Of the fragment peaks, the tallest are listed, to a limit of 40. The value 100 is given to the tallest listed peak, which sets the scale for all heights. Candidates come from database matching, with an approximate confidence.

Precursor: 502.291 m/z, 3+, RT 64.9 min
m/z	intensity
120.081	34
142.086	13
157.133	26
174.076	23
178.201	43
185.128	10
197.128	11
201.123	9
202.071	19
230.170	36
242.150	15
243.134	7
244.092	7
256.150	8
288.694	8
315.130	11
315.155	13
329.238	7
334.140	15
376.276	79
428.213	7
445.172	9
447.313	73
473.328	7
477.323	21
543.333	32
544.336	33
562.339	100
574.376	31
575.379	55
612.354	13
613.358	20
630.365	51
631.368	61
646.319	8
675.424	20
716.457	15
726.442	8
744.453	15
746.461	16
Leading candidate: ALQDAFLAIDAK[+229.1629]
Reliability: very high
Close rivals: n/a
Elemental formula: C66[13C]4H114N15[15N]O20 | Cleavages seen: 8 of 11 | Species: Mus musculus | Neutral mass: 1503.851 Da
Interpreted peaks:
120.081	34	imm F
142.086	13	unknown
157.133	26	a2
174.076	23	unknown
178.201	43	unknown
185.128	10	b2
197.128	11	unknown
201.123	9	unknown
202.071	19	unknown
230.170	36	intact tag
242.150	15	int LQ
243.134	7	unknown
244.092	7	int QD
256.150	8	unknown
288.694	8	unknown
315.130	11	int QDA
315.155	13	unknown
329.238	7	unknown
334.140	15	int DAF
376.276	79	y1
428.213	7	b4
445.172	9	unknown
447.313	73	y2
473.328	7	unknown
477.323	21	unknown
543.333	32	unknown
544.336	33	unknown
562.339	100	y3
574.376	31	unknown
575.379	55	unknown
612.354	13	unknown
613.358	20	unknown
630.365	51	unknown
631.368	61	unknown
646.319	8	b6
675.424	20	y4
716.457	15	unknown
726.442	8	unknown
744.453	15	unknown
746.461	16	y5

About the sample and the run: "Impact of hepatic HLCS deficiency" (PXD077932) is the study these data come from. This one is from Mus musculus. Sample conditions: run type: fraction series; material: liver; genotype: Hlcs floxed; time: 24 h fasted; tmt mix: eGFP-injected control and iCre-injected Hlcs liver knockout; fraction: 13. Proteolysis: trypsin. Recorded with HCD fragmentation (instrument: Orbitrap Fusion Lumos).